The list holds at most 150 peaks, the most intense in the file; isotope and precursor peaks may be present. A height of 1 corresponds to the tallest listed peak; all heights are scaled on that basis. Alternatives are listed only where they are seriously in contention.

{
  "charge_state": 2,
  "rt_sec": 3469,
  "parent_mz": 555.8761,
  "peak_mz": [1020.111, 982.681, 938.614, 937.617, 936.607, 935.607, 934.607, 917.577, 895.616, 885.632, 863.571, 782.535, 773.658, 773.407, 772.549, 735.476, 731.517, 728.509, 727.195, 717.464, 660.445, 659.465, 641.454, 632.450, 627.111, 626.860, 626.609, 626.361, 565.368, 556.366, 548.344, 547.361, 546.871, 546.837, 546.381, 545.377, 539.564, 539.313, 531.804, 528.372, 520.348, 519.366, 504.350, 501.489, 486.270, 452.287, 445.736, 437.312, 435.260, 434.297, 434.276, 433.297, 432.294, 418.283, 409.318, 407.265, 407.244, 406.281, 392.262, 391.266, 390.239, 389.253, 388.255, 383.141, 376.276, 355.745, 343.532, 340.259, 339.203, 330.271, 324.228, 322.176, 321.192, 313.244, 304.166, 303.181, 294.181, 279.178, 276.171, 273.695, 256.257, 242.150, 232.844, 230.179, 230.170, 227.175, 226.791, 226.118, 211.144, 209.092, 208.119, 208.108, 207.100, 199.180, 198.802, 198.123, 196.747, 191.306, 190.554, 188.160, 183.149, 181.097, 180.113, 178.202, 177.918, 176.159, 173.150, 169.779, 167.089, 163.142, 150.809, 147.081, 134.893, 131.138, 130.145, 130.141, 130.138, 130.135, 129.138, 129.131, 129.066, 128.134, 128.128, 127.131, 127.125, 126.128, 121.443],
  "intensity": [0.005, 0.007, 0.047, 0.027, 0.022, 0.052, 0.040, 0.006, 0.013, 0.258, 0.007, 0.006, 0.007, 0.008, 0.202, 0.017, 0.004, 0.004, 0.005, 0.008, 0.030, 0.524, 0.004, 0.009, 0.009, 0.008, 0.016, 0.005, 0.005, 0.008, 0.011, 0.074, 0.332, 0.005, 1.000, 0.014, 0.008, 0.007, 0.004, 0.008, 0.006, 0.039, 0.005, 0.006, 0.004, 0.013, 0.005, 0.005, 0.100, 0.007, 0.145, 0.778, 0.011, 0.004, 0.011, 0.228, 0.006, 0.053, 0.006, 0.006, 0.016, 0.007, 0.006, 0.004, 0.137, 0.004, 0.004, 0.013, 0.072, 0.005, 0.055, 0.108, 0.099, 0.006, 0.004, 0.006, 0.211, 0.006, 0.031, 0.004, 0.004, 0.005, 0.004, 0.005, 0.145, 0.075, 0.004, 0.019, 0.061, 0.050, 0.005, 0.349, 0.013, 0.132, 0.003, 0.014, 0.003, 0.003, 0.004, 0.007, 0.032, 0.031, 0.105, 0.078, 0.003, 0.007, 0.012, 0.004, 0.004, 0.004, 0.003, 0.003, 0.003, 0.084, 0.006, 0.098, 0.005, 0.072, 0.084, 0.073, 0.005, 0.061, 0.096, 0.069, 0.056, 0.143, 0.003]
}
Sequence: QPLLIIGK[+229.1629], 0.99
Molecular formula: C50[13C]4H96N11[15N]O12
Order not fixed by the main ion series: none
Labelled peaks: 546.38 -> y3; 433.30 -> y2; 659.47 -> y4; 208.11 -> b2-H2O; 546.87 -> p-H2O^2+; 885.63 -> y6; 772.55 -> y5; 230.17 -> whole tag; 434.28 -> b4-H2O; 126.13 -> reporter; 376.28 -> y1; 199.18 -> internal LL-CO; 322.18 -> b3-NH3; 435.26 -> b4-NH3; 321.19 -> b3-H2O; 130.14 -> reporter; 128.13 -> reporter; 131.14 -> reporter; 129.14 -> reporter; 227.18 -> internal LL; 547.36 -> p-NH3^2+; 129.13 -> reporter; 339.20 -> b3; 130.14 -> reporter; 127.13 -> reporter; 128.13 -> reporter; 211.14 -> internal PL; 127.13 -> reporter; 324.23 -> internal PLL; 209.09 -> b2-NH3; 183.15 -> internal PL-CO; 660.45 -> b6-H2O; 226.12 -> b2; 735.48 -> b7; 198.12 -> a2; 452.29 -> b4; 340.26 -> internal LLI; 548.34 -> b5-NH3; 717.46 -> b7-H2O; 528.37 -> y3-H2O; 434.30 -> y2 iso1; 982.68 -> y7; 130.15 -> reporter; 437.31 -> internal PLLI; 565.37 -> b5; 130.14 -> reporter; 641.45 -> y4-H2O

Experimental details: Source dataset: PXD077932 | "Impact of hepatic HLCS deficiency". The specimen is from Mus musculus. Experimental condition: run type: fraction series; material: liver; genotype: Hlcs floxed; time: 24 h fasted; tmt mix: eGFP-injected control and iCre-injected Hlcs liver knockout; fraction: 7. The peptides result from digestion with trypsin. Spectra from Orbitrap Fusion Lumos, fragmentation method HCD.